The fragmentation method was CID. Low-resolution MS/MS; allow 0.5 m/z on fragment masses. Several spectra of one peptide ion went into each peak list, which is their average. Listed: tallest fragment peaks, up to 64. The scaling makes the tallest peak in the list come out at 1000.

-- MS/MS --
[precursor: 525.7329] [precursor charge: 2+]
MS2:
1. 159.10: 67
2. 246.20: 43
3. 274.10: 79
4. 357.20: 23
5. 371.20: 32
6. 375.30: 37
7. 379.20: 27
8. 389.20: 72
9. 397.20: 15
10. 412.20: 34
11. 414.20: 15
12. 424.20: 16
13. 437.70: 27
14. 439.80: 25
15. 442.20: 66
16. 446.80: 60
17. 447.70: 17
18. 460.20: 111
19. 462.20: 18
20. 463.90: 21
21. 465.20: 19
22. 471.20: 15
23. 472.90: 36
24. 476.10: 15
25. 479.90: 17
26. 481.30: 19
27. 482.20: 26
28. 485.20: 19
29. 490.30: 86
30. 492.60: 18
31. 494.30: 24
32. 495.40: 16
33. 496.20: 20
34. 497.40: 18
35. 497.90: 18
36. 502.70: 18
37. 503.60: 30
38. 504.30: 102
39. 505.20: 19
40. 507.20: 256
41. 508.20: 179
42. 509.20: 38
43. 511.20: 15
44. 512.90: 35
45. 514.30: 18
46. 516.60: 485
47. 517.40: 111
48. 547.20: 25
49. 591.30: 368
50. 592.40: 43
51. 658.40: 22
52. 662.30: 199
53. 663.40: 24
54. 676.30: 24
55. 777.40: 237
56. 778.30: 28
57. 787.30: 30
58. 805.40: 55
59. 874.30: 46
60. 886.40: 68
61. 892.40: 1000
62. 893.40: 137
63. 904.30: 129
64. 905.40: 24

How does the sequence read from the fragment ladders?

Precursor m/z = 525.7329, charge = 2+, neutral mass = 1049.451 Da.

y series from the C-terminal end, starting value H2O + H+ (19.018):
y ion 375.30: +356.28 = an unresolved gap
y ion 504.30: +129.00 = E
y ion 591.30: +87.00 = S
y ion 662.30: +71.00 = A
y ion 777.40: +115.10 = D
y ion 892.40: +115.00 = D
From the final y ion to the whole peptide (MH+): 158.06 = a gap (could be A + S, or G + T, in either order)

Series: b; read from: N-terminus; start: a proton (1.007):
b2 159.10: +158.09 = a gap (could be A + S, or G + T, in either order)
b3 274.10: +115.00 = D
b4 389.20: +115.10 = D
b5 460.20: +71.00 = A
b6 547.20: +87.00 = S
b7 676.30: +129.10 = E
b8 805.40: +129.10 = E
b9 904.30: +98.90 = V
Taking water and the last b ion from MH+ leaves 128.15 = K/Q

So far the sequence reads {158.09}DDASEEV(K/Q), with masses in place of the unread parts.

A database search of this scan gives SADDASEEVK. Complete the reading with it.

158.09: SA, 158.069 by calculation
Total: 1049.451 Da calculated, 1049.451 Da from the precursor.

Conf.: 99%
Peak labels: 375.30 y3, 504.30 y4, 591.30 y5, 662.30 y6, 777.40 y7, 892.40 y8, 446.80 y8²⁺, 482.20 y9²⁺, 159.10 b2, 274.10 b3, 389.20 b4, 460.20 b5, 547.20 b6, 676.30 b7, 805.40 b8, 904.30 b9, 357.20 y3-H2O, 371.20 b4-H2O, 442.20 b5-H2O, 658.40 b7-H2O, 787.30 b8-H2O, 886.40 b9-H2O, 516.60 precursor-H2O²⁺, 505.20 y4+i, 592.40 y5+i, 663.40 y6+i, 778.30 y7+i, 893.40 y8+i, 905.40 b9+i